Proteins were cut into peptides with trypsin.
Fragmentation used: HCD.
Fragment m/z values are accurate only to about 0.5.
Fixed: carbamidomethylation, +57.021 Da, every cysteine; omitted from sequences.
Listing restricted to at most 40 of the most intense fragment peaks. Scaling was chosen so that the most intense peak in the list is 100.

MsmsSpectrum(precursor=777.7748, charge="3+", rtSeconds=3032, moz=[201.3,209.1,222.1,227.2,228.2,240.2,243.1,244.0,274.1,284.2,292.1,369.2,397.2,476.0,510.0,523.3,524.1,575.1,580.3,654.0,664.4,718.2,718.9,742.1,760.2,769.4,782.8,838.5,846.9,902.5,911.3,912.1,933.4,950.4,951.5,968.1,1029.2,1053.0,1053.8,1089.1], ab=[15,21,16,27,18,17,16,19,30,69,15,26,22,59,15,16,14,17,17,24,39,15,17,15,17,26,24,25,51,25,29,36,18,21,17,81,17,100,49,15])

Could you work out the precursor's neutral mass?
Applying (m/z − 1.00728) × 3 yields 2330.303 Da.

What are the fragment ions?
y8 950.4
y8²⁺ 476.0
y11²⁺ +NIE 654.0
y12²⁺ +E 718.9
y13²⁺ +E 782.8
y14²⁺ +Q 846.9
y15²⁺ +E 911.3
y16²⁺ +L 968.1
y18²⁺ +GL 1053.0
b2 +II 227.2
b3 +G 284.2
b4 +L 397.2
y15-H2O²⁺ 902.5
b2-H2O 209.1
a4 369.2

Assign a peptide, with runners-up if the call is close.
IIGLLEQEENIEPPRLVVNR
ID confidence: 99%
Competing matches: none close

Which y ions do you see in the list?
y8, y11, y12, y13, y14, y15, y16 and y18.

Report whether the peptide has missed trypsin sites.
It contains 1, located after R15.